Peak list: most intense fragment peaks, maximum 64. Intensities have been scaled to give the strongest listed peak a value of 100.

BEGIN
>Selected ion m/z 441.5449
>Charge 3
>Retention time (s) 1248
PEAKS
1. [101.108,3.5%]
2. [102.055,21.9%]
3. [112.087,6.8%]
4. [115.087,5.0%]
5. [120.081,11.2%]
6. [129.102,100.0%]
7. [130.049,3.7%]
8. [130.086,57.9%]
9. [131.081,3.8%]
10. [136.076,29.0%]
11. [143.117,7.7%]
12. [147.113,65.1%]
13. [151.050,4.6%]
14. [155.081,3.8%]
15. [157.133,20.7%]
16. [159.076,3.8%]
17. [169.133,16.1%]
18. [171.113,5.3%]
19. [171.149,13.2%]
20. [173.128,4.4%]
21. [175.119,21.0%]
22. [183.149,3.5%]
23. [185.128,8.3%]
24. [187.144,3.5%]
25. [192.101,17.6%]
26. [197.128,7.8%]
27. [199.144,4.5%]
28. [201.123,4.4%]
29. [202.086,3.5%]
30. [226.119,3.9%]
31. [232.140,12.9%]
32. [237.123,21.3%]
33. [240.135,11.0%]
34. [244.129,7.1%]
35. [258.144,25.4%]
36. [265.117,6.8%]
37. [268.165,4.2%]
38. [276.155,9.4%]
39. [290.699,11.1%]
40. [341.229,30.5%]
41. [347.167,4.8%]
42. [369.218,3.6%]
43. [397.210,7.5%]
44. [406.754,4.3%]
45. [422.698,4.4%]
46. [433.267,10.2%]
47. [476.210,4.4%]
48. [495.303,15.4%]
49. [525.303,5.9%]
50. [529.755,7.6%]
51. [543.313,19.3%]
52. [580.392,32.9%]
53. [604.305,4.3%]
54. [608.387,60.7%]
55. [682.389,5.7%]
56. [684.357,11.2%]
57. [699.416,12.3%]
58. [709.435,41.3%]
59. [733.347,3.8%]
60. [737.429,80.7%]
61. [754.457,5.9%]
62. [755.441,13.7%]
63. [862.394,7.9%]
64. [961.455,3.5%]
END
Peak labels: 136.076: immonium Y, 102.055: immonium E, 237.123: a2, 175.119: y1, 232.140: y2, 862.394: y7, 529.755: y9 2+, 265.117: b2, 112.087: immonium R-NH3, 347.167: y3, 476.210: y4, 422.698: y7-H2O 2+, 604.305: y5, 733.347: y6, 101.108: immonium K, 961.455: y8
Candidate peptides: {"YTPVEEKQ(+0.98)N(+0.98)GR": 0.90}
Formula: C56H87N15O22 | Calculated mass: 1321.6150 Da | Precursor mass error: -1.6 ppm | Share of listed intensity explained: 17% | Bonds covered: 9 of 10 | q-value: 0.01

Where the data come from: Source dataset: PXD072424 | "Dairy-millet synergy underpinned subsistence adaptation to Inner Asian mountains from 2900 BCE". Proteins were cut into peptides with trypsin. Mass spectrometer used: Q Exactive HF.